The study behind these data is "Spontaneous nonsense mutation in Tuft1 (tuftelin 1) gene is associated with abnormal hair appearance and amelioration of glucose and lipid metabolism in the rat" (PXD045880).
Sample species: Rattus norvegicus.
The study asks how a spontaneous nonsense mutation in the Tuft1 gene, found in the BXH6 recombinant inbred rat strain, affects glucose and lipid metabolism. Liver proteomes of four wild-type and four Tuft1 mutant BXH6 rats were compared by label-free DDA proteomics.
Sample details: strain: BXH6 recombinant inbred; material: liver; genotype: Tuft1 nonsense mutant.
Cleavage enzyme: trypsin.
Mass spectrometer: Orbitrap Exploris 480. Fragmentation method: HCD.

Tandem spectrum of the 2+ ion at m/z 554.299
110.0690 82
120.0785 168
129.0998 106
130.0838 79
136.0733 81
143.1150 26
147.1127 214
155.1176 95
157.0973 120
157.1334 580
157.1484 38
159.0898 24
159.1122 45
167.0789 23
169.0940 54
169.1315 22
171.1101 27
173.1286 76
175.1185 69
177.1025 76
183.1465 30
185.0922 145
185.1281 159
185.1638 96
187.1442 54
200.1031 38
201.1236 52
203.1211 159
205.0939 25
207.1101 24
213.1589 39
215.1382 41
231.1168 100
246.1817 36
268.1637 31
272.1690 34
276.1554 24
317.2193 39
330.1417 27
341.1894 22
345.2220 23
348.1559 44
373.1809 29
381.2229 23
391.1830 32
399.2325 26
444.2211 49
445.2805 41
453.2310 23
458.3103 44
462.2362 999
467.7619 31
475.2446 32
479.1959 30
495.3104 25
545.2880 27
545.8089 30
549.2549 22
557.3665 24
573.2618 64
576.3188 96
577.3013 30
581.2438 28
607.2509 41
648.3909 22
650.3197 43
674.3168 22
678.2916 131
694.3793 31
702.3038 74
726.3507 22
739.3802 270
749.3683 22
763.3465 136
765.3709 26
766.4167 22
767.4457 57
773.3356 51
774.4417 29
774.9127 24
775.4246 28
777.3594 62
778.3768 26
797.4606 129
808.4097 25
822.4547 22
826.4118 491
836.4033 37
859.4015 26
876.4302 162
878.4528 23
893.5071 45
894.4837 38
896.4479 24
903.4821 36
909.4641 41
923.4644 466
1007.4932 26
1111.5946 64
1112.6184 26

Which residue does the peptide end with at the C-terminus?
Lysine (K).

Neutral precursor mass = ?
1106.583 Da; that is (m/z − 1.00728) times 2.

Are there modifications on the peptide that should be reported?
No.

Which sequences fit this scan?
AIPSYMQAVK
Certainty: 99%

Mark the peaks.
y1-NH3 (130.0838) | imm. Y (136.0733) | y1 (147.1127) | internal PS-CO (157.0973) | a2 (157.1334) | internal PS (185.0922) | b2 (185.1281) | internal QA (200.1031) | y2 (246.1817) | y3 (317.2193) | internal PSY-H2O (330.1417) | internal PSY (348.1559) | y4 (445.2805) | y8-H2O 2+ (453.2310) | y8 2+ (462.2362) | internal PSYM (479.1959) | prec-H2O 2+ (545.2880) | y5 (576.3188) | internal PSYMQ (607.2509) | internal PSYMQA (678.2916) | y6 (739.3802) | y7-H2O (808.4097) | y7 (826.4118) | y8 (923.4644)